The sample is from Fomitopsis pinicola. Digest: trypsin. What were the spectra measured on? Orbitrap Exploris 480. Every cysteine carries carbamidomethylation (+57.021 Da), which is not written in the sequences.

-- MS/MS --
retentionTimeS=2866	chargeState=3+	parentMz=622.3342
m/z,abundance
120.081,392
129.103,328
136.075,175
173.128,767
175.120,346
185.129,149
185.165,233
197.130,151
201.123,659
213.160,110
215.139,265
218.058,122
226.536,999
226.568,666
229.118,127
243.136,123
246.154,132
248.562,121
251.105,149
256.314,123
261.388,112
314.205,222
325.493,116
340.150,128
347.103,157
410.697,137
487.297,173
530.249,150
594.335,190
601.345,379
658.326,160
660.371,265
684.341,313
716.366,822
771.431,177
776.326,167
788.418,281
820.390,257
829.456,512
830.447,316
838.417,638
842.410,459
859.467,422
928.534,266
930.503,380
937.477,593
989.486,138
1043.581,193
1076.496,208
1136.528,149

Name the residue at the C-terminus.
It is arginine (R).

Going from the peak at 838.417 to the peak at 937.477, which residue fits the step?
Between the peaks lies a gap of 99.060, matching valine (V), for which the residue mass is 99.068.

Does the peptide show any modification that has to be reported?
No, none to report.

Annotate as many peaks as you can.
175.120 = y1, 197.130 = b2-H2O, 215.139 = b2, 246.154 = y2, 410.697 = b8-H2O++, 487.297 = y5, 601.345 = y6, 716.366 = y7, 820.390 = b8-H2O, 829.456 = y8, 838.417 = b8, 928.534 = y9, 937.477 = b9

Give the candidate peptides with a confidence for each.
  LTNHADSVVVLDNGALAR (99%)